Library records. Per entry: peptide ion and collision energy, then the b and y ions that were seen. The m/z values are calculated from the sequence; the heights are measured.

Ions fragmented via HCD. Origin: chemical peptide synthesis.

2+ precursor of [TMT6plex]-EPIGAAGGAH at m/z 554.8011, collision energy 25
156.077 100 y1
227.114 13 y2
284.135 9 y3
341.157 15 y4
359.213 26 b1
412.194 7 y5
540.253 3 y7
569.350 7 b3
626.371 4 b4
697.408 13 b5
750.389 18 y9
768.445 13 b6
825.467 7 b7
882.488 20 b8
953.525 89 b9

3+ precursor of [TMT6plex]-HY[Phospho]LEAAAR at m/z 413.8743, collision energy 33
175.119 31 y1
184.118 13 b1²⁺
194.619 2 y4²⁺
246.156 13 y2
305.633 62 b2²⁺
317.193 34 y3
362.175 25 b3²⁺
367.229 100 b1
388.230 73 y4
426.696 26 b4²⁺
462.215 6 b5²⁺
517.273 61 y5
610.259 49 b2
630.357 17 y6
723.343 8 b3
852.385 6 b4
873.387 5 y7

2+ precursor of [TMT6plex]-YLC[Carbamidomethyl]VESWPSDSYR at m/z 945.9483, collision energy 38
175.119 53 y1
338.182 10 y2
393.234 67 b1
425.214 100 y3
506.318 29 b2
540.241 6 y4
627.273 3 y5
666.348 39 b3
724.326 27 y6
765.417 16 b4
894.459 35 b5
910.405 10 y7
981.491 27 b6
997.437 19 y8
1126.480 10 y9
1167.571 6 b7
1225.548 6 y10
1385.579 11 y11
1466.682 3 b10
1498.663 9 y12

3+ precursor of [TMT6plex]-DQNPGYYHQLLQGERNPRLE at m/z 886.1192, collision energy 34
148.060 8 y1
345.197 100 b1
392.725 46 y6²⁺
473.256 38 b2
514.298 54 y4
587.299 100 b3
602.783 38 b8²⁺
628.341 23 y5
666.812 92 b9²⁺
723.354 46 b10²⁺
726.900 8 y12²⁺
741.373 54 b5
779.896 15 b11²⁺
784.442 15 y6
795.429 15 y13²⁺
876.961 23 y14²⁺
904.436 69 b6
970.506 8 y8
987.003 8 y16²⁺
1015.008 8 b15²⁺
1035.529 77 y17²⁺
1067.500 62 b7
1072.030 15 b16²⁺
1092.551 23 y18²⁺
1156.580 62 y19²⁺

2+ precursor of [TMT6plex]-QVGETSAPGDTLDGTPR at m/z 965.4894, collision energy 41
175.119 10 y1
272.172 19 y2
358.229 81 b1
373.219 2 y3
430.241 100 y4
457.297 21 b2
466.228 1 y9²⁺
514.319 14 b3
545.268 3 y5
643.361 21 b4
658.352 2 y6
744.409 14 b5
759.400 40 y7
831.441 26 b6
902.478 24 b7
931.448 2 y9
1028.501 20 y10
1099.538 4 y11
1171.579 6 b10
1186.570 7 y12
1287.618 7 y13
1416.660 2 y14
1473.682 12 y15
1572.750 8 y16

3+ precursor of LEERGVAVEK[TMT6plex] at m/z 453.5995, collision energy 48
243.134 12 b2
372.177 3 b3
376.276 100 y1
494.311 2 y7²⁺
505.318 93 y2
528.278 18 b4
558.832 3 y8²⁺
585.299 22 b5
604.387 14 y3
623.354 2 y9²⁺
675.424 8 y4
684.367 17 b6
755.405 14 b7
831.514 2 y6

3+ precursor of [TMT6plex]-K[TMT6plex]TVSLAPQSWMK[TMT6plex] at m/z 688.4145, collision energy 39
294.218 4 b1²⁺
344.742 13 b2²⁺
376.276 56 y1
394.276 28 b3²⁺
437.792 100 b4²⁺
494.334 68 b5²⁺
503.273 6 y6²⁺
507.316 51 y2
529.852 59 b6²⁺
578.379 2 b7²⁺
587.428 12 b1
642.408 6 b8²⁺
685.924 3 b9²⁺
688.476 6 b2
693.396 20 y3
780.428 32 y4
787.544 8 b3
874.576 18 b4
908.486 6 y5
987.660 11 b5
1005.539 16 y6
1058.697 13 b6
1076.576 3 y7

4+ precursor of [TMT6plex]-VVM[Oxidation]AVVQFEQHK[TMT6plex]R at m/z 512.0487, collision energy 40
175.119 26 y1
266.692 2 y2²⁺
329.239 32 b1
335.222 5 y3²⁺
399.251 13 y4²⁺
428.307 100 b2
463.772 10 y5²⁺
532.377 4 y2
537.306 36 y6²⁺
575.342 78 b3
601.336 52 y7²⁺
646.380 81 b4
650.870 92 y8²⁺
669.436 3 y3
700.404 8 y9²⁺
735.923 6 y10²⁺
745.448 17 b5
797.494 3 y4
844.516 1 b6
926.537 4 y5
1073.605 7 y6
1201.664 1 y7

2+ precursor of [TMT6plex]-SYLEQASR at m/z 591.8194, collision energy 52
175.119 65 y1
262.151 13 y2
317.202 70 b1
333.188 11 y3
461.247 21 y4
480.266 100 b2
590.289 4 y5
593.350 55 b3
703.373 4 y6
722.392 33 b4
850.451 4 b5
866.437 3 y7

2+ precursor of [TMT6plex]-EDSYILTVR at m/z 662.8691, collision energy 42
175.119 100 y1
274.187 12 y2
359.213 19 b1
375.235 10 y3
474.240 38 b2
488.319 7 y4
561.272 39 b3
601.403 4 y5
724.335 75 b4
764.466 4 y6
837.419 40 b5
851.499 28 y7
950.503 10 b6
966.525 8 y8
1051.551 2 b7

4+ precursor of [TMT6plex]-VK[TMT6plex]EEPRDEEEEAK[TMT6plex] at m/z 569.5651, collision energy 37
224.160 2 y2²⁺
329.239 6 b1
343.752 5 b2²⁺
376.276 23 y1
399.917 5 b6³⁺
408.273 13 b3²⁺
438.259 16 b7³⁺
447.313 33 y2
472.794 89 b4²⁺
481.273 12 b8³⁺
521.321 2 b5²⁺
524.287 13 b9³⁺
567.302 17 b10³⁺
576.355 25 y3
610.316 16 b11³⁺
633.995 4 b12³⁺
649.674 10 y12³⁺
656.885 3 b7²⁺
666.336 100 y9²⁺
705.398 16 y4
730.857 6 y10²⁺
785.927 4 b9²⁺
834.441 11 y5
850.449 6 b10²⁺
914.970 12 b11²⁺
944.582 5 b4
950.489 5 b12²⁺
963.483 10 y6
1078.510 4 y7

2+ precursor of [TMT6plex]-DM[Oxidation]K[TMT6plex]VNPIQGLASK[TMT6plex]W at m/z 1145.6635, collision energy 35
345.197 56 b1
492.233 11 b2
562.355 44 y2
649.387 78 y3
700.902 11 b8²⁺
720.424 67 y4
721.422 11 y11²⁺
821.474 22 b11²⁺
833.508 22 y5
849.490 22 b3
890.530 89 y6
900.051 22 y12²⁺
948.559 22 b4
973.569 56 y13²⁺
1018.588 56 y7
1043.619 33 b13²⁺
1062.602 33 b5
1228.725 100 y9
1342.768 44 y10
1441.836 11 y11

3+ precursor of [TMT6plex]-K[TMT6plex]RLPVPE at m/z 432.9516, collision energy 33
148.060 2 y1
245.113 100 y2
294.218 1 b1²⁺
372.268 9 b2²⁺
428.810 6 b3²⁺
477.337 14 b4²⁺
526.871 65 b5²⁺